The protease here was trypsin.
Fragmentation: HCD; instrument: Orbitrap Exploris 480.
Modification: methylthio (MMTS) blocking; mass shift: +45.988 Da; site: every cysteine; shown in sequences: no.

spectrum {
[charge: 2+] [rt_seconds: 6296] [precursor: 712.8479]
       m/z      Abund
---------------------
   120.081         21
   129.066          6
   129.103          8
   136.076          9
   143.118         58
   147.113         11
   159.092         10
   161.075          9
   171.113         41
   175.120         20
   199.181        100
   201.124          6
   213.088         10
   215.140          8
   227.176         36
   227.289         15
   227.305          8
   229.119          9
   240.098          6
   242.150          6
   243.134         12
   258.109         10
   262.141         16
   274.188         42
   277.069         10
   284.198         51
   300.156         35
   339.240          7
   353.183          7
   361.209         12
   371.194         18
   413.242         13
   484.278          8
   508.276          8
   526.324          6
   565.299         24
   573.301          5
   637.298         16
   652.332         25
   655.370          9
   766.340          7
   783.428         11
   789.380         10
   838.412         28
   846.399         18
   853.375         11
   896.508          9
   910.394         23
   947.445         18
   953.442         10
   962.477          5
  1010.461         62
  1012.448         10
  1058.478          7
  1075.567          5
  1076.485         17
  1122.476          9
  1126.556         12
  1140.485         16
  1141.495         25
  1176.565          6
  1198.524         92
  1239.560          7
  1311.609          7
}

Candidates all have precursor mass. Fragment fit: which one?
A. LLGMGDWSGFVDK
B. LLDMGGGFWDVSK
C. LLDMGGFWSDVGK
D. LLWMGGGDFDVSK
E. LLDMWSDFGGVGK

Answer: A (LLGMGDWSGFVDK).

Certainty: 0.99
Fragment annotation:
* 147.113 = y1
* 262.141 = y2
* 361.209 = y3
* 508.276 = y4
* 565.299 = y5
* 652.332 = y6
* 838.412 = y7
* 953.442 = y8
* 1010.461 = y9
* 1141.495 = y10
* 1198.524 = y11
* 1311.609 = y12
* 227.176 = b2
* 284.198 = b3
* 129.103 = y1-18
* 199.181 = a2
* 143.118 = int. LG-28
* 171.113 = int. LG
* 120.081 = imm F
* 159.092 = imm W